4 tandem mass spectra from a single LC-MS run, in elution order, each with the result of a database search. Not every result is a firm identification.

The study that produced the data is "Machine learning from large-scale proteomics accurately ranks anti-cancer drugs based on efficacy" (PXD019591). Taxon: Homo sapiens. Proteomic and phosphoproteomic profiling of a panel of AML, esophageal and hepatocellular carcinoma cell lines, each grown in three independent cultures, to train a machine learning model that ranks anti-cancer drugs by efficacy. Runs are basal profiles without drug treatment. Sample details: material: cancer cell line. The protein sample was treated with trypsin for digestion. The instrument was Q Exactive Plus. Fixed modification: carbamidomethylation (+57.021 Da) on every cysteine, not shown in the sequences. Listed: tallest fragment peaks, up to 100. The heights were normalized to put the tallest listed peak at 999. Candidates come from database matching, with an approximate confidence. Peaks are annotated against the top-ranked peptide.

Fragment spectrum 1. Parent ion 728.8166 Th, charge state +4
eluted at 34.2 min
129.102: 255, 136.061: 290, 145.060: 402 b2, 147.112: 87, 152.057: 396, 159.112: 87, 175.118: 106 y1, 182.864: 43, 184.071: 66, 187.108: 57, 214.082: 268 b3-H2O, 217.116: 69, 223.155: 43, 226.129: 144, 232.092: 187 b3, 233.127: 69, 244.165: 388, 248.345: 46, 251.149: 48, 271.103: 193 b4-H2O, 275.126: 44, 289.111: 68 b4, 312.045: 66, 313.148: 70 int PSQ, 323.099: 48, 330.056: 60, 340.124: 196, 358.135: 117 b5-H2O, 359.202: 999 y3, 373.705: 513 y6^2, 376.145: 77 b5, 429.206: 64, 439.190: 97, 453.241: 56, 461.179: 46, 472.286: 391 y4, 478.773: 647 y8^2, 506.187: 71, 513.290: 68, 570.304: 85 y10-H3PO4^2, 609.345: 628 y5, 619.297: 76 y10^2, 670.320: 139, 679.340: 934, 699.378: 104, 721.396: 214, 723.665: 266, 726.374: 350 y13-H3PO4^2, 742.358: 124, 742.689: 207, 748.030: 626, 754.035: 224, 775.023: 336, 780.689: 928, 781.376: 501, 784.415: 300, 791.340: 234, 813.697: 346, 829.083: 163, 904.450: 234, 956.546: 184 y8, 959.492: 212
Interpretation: SGSGSVGNGSSRYS[+79.9663]PSQNS[+79.9663]PIHHIPSR, 60%; else SGSGSVGNGSS[+79.9663]RYSPSQNS[+79.9663]PIHHIPSR, 10%; else SGSGSVGNGS[+79.9663]SRYSPSQNS[+79.9663]PIHHIPSR, 10%; else SGSGSVGNGSSRY[+79.9663]SPSQNS[+79.9663]PIHHIPSR, 5%
The doubt is over which residue is modified.
Species: Homo sapiens | Observed mass: 2911.237 Da

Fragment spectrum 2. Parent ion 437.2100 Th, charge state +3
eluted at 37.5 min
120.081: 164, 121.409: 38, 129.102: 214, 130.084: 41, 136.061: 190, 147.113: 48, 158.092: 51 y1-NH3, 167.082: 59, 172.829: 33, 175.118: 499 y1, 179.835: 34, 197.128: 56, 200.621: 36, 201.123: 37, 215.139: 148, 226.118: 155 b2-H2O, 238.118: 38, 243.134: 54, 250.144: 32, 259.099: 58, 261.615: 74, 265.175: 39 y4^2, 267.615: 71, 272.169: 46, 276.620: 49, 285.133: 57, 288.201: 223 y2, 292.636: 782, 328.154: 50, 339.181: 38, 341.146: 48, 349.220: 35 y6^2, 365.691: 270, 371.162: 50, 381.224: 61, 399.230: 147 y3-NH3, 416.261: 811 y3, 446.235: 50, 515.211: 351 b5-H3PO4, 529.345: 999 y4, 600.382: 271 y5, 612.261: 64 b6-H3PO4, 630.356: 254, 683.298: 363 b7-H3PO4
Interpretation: DKSDS[+79.9663]PAIQLR, 85%; else DKS[+79.9663]DSPAIQLR, 10%
The doubt is over which residue is modified.
Modified residues: phosphorylation on S5 | Mass error: +0.5 ppm | Intensity explained: 56% | Species: Homo sapiens | Observed mass: 1308.608 Da

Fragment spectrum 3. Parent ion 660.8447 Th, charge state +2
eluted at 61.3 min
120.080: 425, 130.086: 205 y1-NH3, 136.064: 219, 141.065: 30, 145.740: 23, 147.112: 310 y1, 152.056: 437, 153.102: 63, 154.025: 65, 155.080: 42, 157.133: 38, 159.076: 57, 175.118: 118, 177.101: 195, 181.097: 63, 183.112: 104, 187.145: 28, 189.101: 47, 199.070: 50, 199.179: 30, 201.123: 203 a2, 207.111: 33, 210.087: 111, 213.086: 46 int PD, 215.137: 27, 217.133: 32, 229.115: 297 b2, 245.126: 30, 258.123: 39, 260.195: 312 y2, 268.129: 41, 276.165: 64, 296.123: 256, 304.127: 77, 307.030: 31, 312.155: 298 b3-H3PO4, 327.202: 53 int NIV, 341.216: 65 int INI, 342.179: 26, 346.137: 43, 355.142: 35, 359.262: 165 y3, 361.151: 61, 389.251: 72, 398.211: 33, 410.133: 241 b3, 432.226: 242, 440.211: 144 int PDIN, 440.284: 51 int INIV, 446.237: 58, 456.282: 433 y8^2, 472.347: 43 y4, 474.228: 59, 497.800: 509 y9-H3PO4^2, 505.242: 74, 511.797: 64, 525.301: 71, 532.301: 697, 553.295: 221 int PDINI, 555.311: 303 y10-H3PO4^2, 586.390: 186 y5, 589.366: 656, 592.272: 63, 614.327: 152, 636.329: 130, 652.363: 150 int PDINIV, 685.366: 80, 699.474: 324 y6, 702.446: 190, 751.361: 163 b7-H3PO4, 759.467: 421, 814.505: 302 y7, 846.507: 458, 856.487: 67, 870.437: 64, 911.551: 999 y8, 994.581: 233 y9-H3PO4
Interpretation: LDT[+79.9663]PDINIVLK, 99%
Modified residues: phosphorylation on T3 | Mass error: +0.8 ppm | Intensity explained: 49% | Species: Homo sapiens | Observed mass: 1319.675 Da

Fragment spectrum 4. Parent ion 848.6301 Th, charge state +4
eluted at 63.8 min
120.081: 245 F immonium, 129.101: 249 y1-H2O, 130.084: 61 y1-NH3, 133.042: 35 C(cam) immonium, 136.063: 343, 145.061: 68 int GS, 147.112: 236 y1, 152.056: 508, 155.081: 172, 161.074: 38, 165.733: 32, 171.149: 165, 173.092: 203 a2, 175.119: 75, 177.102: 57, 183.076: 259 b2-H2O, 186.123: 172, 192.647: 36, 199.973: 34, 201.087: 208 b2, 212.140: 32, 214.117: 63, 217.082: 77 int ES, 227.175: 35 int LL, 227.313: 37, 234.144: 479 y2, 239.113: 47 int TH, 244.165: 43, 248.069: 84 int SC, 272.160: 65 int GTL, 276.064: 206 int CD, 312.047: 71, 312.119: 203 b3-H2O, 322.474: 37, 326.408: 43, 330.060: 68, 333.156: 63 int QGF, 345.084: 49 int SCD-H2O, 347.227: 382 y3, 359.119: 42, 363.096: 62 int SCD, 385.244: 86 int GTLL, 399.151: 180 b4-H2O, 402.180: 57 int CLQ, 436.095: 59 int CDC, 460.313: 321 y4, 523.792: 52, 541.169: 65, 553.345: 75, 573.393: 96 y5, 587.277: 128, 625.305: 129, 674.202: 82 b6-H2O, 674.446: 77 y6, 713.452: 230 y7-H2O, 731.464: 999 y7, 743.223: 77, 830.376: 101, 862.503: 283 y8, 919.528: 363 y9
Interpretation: EAESCDCLQGFQLTHS[+79.9663]LGGGTGSGMGTLLISK, 25%; else EAESCDCLQGFQLTHSLGGGT[+79.9663]GSGMGTLLISK, 25%; else EAES[+79.9663]CDCLQGFQLTHSLGGGTGSGMGTLLISK, 15%; else EAESCDCLQGFQLT[+79.9663]HSLGGGTGSGMGTLLISK, 10%
The doubt is over which residue is modified.
Observed mass: 3390.491 Da